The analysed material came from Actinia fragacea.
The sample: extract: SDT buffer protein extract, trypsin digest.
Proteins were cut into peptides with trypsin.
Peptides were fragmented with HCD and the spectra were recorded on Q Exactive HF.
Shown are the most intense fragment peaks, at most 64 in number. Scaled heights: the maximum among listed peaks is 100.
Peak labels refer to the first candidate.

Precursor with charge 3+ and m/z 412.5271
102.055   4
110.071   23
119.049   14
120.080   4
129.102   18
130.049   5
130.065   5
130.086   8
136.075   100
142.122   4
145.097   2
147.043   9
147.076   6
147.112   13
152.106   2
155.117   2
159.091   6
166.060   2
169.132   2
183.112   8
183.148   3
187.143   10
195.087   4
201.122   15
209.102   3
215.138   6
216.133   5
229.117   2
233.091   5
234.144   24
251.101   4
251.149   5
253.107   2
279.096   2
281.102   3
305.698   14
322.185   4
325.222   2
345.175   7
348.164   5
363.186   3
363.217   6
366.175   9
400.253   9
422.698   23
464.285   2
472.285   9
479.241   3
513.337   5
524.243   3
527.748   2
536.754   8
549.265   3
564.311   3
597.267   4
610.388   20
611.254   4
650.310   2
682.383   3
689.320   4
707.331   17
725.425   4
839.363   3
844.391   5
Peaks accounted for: imm(Y) 136.075; y2 234.144; imm(H) 110.071; y7^2 422.698; y1-H2O 129.102; y6 707.331; int. DL-CO 201.122; y1 147.112; int. DLH 366.175; y1-NH3 130.086; y9^2 536.754; y3-H2O 345.175; imm(W) 159.091; int. LH 251.149; y2-H2O 216.133; y7 844.391; int. HG 195.087; imm(E) 102.055; a2 251.101; y6-H2O 689.320; y8^2 479.241; y4 549.265; y3 363.186; b2 279.096; y9-H2O^2 527.748; y5 650.310; int. DL 229.117
Candidates:
1. YDLHGTWESK (99%)
Chemical formula: C56H78N14O18; Bond coverage: 9 of 9; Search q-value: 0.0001; Measured neutral mass: 1234.559 Da; Termini: one end was not made by the enzyme; Residues whose order the peaks leave open: none